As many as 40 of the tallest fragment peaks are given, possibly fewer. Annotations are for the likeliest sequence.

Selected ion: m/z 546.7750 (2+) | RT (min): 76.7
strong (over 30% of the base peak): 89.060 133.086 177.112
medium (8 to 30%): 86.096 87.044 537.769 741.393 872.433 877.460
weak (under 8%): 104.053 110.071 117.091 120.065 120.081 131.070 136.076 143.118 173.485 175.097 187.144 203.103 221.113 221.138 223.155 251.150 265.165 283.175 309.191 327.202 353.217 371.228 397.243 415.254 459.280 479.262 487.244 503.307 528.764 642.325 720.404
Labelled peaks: 120.065 -> y1 +T | 221.113 -> y2 +T | 251.150 -> b2 +HL | 479.262 -> b4 +LD | 642.325 -> b5 +Y | 741.393 -> b6 +V | 872.433 -> b7 +M | 487.244 -> b8^2 +T | 203.103 -> y2-H2O | 223.155 -> a2 | 537.769 -> precursor-H2O^2 | 86.096 -> imm L/I | 104.053 -> imm M | 110.071 -> imm H | 136.076 -> imm Y
Interpretation: HLLDYVMTT (high, 98%)
Mods: none | Elemental formula: C49H77N11O15S | Precursor mass error: +3.0 ppm | Backbone bonds with an ion: 6 of 8 | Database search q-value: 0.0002 | Source protein: Pachytene checkpoint protein 2 homolog (TRIP13, Q15645)

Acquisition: The sample was sourced from Homo sapiens. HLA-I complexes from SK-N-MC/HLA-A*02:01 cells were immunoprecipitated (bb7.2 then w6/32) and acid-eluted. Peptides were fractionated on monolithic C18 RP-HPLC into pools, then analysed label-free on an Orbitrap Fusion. The analysis was done without digesting the sample with a protease. Run on Orbitrap Fusion, fragmented with HCD.